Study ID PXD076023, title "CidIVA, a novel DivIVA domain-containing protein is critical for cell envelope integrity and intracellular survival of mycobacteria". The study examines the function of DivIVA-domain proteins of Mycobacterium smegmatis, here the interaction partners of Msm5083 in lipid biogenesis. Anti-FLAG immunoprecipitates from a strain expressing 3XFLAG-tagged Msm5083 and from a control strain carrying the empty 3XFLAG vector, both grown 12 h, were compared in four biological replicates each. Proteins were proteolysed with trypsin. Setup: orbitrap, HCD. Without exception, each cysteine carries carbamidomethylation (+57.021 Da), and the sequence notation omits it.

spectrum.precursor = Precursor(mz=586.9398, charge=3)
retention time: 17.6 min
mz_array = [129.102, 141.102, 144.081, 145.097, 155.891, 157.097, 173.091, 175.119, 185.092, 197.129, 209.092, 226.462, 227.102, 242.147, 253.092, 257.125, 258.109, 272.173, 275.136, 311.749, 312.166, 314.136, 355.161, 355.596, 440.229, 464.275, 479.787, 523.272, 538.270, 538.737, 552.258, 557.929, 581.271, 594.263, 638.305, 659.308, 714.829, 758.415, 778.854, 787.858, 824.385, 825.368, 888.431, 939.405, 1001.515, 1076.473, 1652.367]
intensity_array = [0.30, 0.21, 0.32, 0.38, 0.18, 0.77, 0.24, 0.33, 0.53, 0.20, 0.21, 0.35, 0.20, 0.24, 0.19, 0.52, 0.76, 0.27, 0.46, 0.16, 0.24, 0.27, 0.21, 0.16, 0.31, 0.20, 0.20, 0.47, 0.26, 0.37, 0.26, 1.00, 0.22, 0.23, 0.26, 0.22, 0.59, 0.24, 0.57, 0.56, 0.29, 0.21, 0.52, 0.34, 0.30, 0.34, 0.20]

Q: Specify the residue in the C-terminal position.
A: R, arginine.

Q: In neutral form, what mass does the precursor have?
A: 1757.798 Da = 3 × (m/z − 1.00728).

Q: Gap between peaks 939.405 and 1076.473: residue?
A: Observed 137.068, residue mass 137.059, matched to histidine (H).

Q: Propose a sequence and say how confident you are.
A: SPEQIQHDWDHNPR
Certainty: 0.90
Alternative assignments: none in contention

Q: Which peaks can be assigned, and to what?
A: y(1) at 175.12, y(2) at 272.17, y(4) at 523.27, y(5) at 638.31, y(6) at 824.39, y(7) at 939.41, y(8) at 1076.47, y(8)²⁺ at 538.74, y(10)²⁺ at 659.31, y(12)²⁺ at 787.86, y(13)³⁺ at 557.93, b(2) at 185.09, b(3) at 314.14, y(9)-NH3²⁺ at 594.26, y(11)-NH3²⁺ at 714.83, y(12)-H2O²⁺ at 778.85, b(9)-H2O²⁺ at 552.26, a(2) at 157.10, precursor-NH3³⁺ at 581.27, int PE-H2O at 209.09, int PE at 227.10, int HD at 253.09, int EQ at 258.11, int PEQ at 355.16